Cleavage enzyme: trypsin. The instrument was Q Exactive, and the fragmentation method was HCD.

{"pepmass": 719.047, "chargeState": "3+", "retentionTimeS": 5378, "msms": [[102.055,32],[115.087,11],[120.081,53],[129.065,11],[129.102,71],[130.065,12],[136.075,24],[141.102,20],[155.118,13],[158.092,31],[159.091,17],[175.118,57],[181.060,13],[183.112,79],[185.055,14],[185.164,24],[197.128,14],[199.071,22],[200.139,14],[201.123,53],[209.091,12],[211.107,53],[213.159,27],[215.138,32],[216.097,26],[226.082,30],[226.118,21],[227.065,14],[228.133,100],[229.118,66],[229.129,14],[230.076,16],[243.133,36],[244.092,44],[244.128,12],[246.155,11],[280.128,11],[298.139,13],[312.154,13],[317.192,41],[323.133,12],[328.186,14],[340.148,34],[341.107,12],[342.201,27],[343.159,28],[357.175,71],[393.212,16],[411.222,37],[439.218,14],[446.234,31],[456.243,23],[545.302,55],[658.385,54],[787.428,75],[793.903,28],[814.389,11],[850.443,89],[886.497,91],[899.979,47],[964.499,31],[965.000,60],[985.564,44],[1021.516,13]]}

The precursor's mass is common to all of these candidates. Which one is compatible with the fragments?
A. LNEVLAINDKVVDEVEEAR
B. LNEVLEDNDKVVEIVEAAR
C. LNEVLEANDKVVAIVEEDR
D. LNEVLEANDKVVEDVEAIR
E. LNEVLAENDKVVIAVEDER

Final answer: B, LNEVLEDNDKVVEIVEAAR.

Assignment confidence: confident
Fragment assignments: immonium E 102.055, y_1-NH3 158.092, y_1 175.118, int(VL-CO) 185.164, a_2 200.139, int(EV-CO) 201.123, b_2-NH3 211.107, int(VL) 213.159, int(LE-CO) 215.138, int(NE-CO) 216.097, int(NE-H2O) 226.082, b_2 228.133, int(EV) 229.118, y_2-NH3 229.129, int(DN) 230.076, int(LE) 243.133, int(NE) 244.092, int(DK) 244.128, y_2 246.155, y_3 317.192, int(VVE) 328.186, b_3-NH3 340.148, int(EVL) 342.201, int(NEV) 343.159, b_3 357.175, b_4-NH3 439.218, y_4 446.234, b_4 456.243, y_5 545.302, y_6 658.385, y_7 787.428, y_14²⁺ 793.903, y_15²⁺ 850.443, y_8 886.497, y_16²⁺ 899.979, y_17²⁺ 964.499, y_17²⁺ M+1 965.000, y_9 985.564, y_18²⁺ 1021.516